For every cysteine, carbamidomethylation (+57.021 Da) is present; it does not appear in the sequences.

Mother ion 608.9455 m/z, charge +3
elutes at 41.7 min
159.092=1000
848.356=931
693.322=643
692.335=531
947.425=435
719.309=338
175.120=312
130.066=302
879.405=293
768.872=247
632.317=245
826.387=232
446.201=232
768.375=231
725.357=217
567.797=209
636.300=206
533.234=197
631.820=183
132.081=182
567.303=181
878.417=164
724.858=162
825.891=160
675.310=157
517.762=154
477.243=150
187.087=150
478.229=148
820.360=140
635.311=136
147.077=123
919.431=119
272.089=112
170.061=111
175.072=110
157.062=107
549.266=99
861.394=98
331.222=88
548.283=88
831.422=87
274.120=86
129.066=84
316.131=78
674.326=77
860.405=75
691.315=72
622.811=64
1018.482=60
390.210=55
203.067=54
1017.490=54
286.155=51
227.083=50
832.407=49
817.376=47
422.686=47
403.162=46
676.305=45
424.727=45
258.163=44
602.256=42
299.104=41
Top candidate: RSSDSWEVWGSASTNR
Estimated probability: 0.90
Mods: none; Molecular formula: C76H113N25O28; Matched intensity: 53%; Protein match: ADP-ribosylation factor GTPase-activating protein 1 (ARFGAP1, Q8N6T3); Protein's organism: Homo sapiens; Observed mass: 1823.815 Da
Assignments:
159.092=1000 <W immonium>
848.356=931 <b7>
693.322=643 <n/a>
692.335=531 <y7>
947.425=435 <b8>
719.309=338 <b6>
175.120=312 <y1>
130.066=302 <n/a>
879.405=293 <n/a>
768.872=247 <n/a>
632.317=245 <n/a>
826.387=232 <n/a>
446.201=232 <b4>
768.375=231 <n/a>
725.357=217 <n/a>
567.797=209 <n/a>
636.300=206 <n/a>
533.234=197 <b5>
631.820=183 <n/a>
132.081=182 <n/a>
567.303=181 <n/a>
878.417=164 <y8>
724.858=162 <n/a>
825.891=160 <n/a>
675.310=157 <y7-NH3>
517.762=154 <n/a>
477.243=150 <y4>
187.087=150 <n/a>
478.229=148 <n/a>
820.360=140 <a7>
635.311=136 <y6>
147.077=123 <internal SS-CO>
919.431=119 <a8>
272.089=112 <n/a>
170.061=111 <n/a>
175.072=110 <internal SS>
157.062=107 <internal SS-H2O>
549.266=99 <n/a>
861.394=98 <y8-NH3>
331.222=88 <n/a>
548.283=88 <y5>
831.422=87 <n/a>
274.120=86 <internal SW>
129.066=84 <n/a>
316.131=78 <internal WE>
674.326=77 <y7-H2O>
860.405=75 <y8-H2O>
691.315=72 <a6>
622.811=64 <n/a>
1018.482=60 <n/a>
390.210=55 <y3>
203.067=54 <internal SD>
1017.490=54 <n/a>
286.155=51 <internal VW>
227.083=50 <n/a>
832.407=49 <n/a>
817.376=47 <n/a>
422.686=47 <n/a>
403.162=46 <internal SWE>
676.305=45 <n/a>
424.727=45 <n/a>
258.163=44 <internal VW-CO>
602.256=42 <n/a>
299.104=41 <n/a>

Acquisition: Sample species: Homo sapiens. Cleaved with trypsin. Ion dissociation was performed by HCD.